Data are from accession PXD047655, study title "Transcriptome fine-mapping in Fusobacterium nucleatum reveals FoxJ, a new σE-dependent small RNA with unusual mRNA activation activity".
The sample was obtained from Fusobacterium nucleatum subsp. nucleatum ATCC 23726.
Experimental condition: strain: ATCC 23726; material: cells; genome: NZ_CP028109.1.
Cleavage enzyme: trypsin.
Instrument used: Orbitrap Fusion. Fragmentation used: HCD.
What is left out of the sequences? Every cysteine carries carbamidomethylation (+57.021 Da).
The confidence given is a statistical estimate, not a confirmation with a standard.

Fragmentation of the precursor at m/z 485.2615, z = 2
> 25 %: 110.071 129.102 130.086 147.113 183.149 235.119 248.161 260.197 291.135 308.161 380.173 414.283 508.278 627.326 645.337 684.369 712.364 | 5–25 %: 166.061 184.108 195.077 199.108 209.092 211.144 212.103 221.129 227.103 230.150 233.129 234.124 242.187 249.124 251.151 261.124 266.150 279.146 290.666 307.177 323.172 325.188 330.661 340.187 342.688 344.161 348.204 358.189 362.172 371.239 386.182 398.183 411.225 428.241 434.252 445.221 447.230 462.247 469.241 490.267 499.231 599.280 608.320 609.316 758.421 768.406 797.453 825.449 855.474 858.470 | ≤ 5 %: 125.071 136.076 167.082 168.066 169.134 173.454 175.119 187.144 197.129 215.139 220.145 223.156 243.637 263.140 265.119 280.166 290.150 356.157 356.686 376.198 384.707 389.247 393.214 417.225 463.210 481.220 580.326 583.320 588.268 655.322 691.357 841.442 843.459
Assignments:
| m/z | ion |
|---|---|
| 147.11 | y1 |
| 248.16 | y2 |
| 411.23 | y3 |
| 508.28 | y4 |
| 645.34 | y5 |
| 323.17 | y5^2 |
| 758.42 | y6 |
| 855.47 | y7 |
| 428.24 | y7^2 |
| 212.10 | b2 |
| 325.19 | b3 |
| 462.25 | b4 |
| 129.10 | y1-H2O |
| 130.09 | y1-NH3 |
| 230.15 | y2-H2O |
| 393.21 | y3-H2O |
| 490.27 | y4-H2O |
| 627.33 | y5-H2O |
| 195.08 | b2-NH3 |
| 307.18 | b3-H2O |
| 308.16 | b3-NH3 |
| 445.22 | b4-NH3 |
| 184.11 | a2 |
| 434.25 | a4 |
| 183.15 | PI-CO internal |
| 211.14 | PI internal |
| 223.16 | IH-CO internal |
| 233.13 | PY-CO internal |
| 235.12 | HP internal |
| 251.15 | IH internal |
| 261.12 | PY internal |
| 265.12 | YT internal |
| 344.16 | PYT-H2O internal |
| 348.20 | PIH internal |
| 362.17 | PYT internal |
| 398.18 | HPY internal |
| 499.23 | HPYT internal |
| 608.32 | PIHPY internal |
| 110.07 | Imm-H |
| 136.08 | Imm-Y |
Suggested sequence: NPIHPYTK [0.99]
Mods: none | Chemical formula: C45H68N12O12 | Theoretical neutral mass: 968.5080 Da | Error: +0.5 ppm | Matched intensity: 57% | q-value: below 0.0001 | Protein match: ABC transporter, ATP-binding protein (oppF4, D5RBU9) | Location: 240-247 | Precursor neutral mass: 968.508 Da | Stretches of unproven order: none